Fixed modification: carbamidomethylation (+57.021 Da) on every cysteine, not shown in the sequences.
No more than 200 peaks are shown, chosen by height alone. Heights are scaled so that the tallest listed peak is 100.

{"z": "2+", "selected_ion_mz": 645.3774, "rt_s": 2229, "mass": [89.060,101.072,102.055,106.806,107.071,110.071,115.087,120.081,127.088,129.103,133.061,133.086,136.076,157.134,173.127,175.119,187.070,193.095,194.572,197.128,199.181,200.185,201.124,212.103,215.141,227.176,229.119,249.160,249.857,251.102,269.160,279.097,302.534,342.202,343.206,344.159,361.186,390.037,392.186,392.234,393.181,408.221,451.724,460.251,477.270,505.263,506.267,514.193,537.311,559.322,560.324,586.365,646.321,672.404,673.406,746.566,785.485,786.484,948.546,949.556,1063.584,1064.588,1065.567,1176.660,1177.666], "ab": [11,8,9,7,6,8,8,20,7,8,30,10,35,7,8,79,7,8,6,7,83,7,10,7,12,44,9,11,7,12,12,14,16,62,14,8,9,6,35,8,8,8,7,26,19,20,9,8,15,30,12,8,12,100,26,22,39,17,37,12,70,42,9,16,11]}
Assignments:
* 175.119 = y1
* 361.186 = y3
* 460.251 = y4
* 559.322 = y5
* 672.404 = y6
* 785.485 = y7
* 948.546 = y8
* 1063.584 = y9
* 1176.660 = y10
* 227.176 = b2
* 342.202 = b3
* 505.263 = b4
* 344.159 = y3-NH3
* 199.181 = a2
* 477.270 = a4
* 187.070 = int. AD
* 201.124 = int. LD-CO
* 229.119 = int. LD
* 251.102 = int. DY-CO
* 279.097 = int. DY
* 136.076 = immonium Y
* 200.185 = a2 iso1
* 343.206 = b3 iso1
* 506.267 = b4 iso1
* 560.324 = y5 iso1
* 673.406 = y6 iso1
* 786.484 = y7 iso1
* 949.556 = y8 iso1
* 1064.588 = y9 iso1
* 1177.666 = y10 iso1
Proposed sequence: ILDYIIVVADR, probability 0.99
Modified residues: none; Formula: C60H100N14O17; Error: +0.9 ppm; Explained intensity: 70%; Source protein: acid phosphatase (BN1205_070530, A0A0F7VDV9); Position in protein: 247-257; Taxon: Toxoplasma gondii; Residues whose order the peaks leave open: A9-D10

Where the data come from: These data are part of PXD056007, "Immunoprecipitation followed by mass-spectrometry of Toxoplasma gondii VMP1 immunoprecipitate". This one is from Toxoplasma gondii RH. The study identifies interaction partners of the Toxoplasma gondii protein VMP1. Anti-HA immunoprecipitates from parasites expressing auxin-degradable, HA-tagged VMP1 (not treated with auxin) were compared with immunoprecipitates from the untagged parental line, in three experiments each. Tachyzoites lysed in NP-40 buffer; anti-HA immunoprecipitation with protein A/G magnetic beads; short SDS-PAGE, in-gel trypsin digestion; LC-MS/MS on Q Exactive HF with HCD fragmentation. Conditions of this sample: strain: RH TIR1; material: tachyzoites grown in human foreskin fibroblasts; genotype: parental (RHTIR1); treatment: no auxin (IAA); time: 48 h post-infection; extract: anti-HA immunoprecipitate. Cleaved with trypsin. The instrument in this experiment was Q Exactive HF; ions were fragmented by HCD.